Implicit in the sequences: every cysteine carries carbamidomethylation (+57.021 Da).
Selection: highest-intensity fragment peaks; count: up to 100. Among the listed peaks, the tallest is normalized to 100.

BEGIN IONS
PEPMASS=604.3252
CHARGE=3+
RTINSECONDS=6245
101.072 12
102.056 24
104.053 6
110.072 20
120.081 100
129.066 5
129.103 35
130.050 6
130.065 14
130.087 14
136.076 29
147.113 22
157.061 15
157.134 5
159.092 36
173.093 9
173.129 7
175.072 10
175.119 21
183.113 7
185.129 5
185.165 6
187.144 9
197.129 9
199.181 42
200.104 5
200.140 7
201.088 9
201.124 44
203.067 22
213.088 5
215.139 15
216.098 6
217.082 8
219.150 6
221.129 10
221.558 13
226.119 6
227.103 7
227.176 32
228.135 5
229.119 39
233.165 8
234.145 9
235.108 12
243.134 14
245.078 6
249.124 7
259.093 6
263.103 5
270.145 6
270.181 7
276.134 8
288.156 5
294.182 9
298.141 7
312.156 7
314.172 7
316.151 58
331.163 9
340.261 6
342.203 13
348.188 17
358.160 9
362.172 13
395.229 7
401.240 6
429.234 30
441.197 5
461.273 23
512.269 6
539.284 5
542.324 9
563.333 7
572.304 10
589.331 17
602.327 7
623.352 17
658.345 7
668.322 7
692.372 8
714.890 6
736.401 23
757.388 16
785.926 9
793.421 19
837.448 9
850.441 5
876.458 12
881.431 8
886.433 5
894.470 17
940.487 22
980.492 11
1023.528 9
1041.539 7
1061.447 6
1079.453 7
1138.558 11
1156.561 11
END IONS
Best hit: SDLLILDFGTFQLNSK (firm)
Chemical formula: C83H131N19O26 | Calculated monoisotopic mass: 1809.9513 Da | Cleavages seen: 14 of 15 | Order not fixed by the main ion series: S1-D2
Peak annotations: 147.113 -> y1 | 234.145 -> y2 | 348.188 -> y3 | 461.273 -> y4 | 589.331 -> y5 | 736.401 -> y6 | 837.448 -> y7 | 894.470 -> y8 | 1041.539 -> y9 | 1156.561 -> y10 | 203.067 -> b2 | 316.151 -> b3 | 429.234 -> b4 | 542.324 -> b5 | 129.103 -> y1-H2O | 130.087 -> y1-NH3 | 331.163 -> y3-NH3 | 572.304 -> y5-NH3 | 876.458 -> y8-H2O | 1023.528 -> y9-H2O | 512.269 -> y9-H2O++ | 1138.558 -> y10-H2O | 298.141 -> b3-H2O | 175.072 -> a2 | 288.156 -> a3 | 401.240 -> a4 | 340.261 -> int. LLI | 342.203 -> int. DLL | 101.072 -> immonium Q | 120.081 -> immonium F

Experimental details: The sample was prepared from Homo sapiens. Sample details: material: bladder tissue; method: LC-MS/MS, Q Exactive HF. Proteins were digested with trypsin. Frag. method: HCD.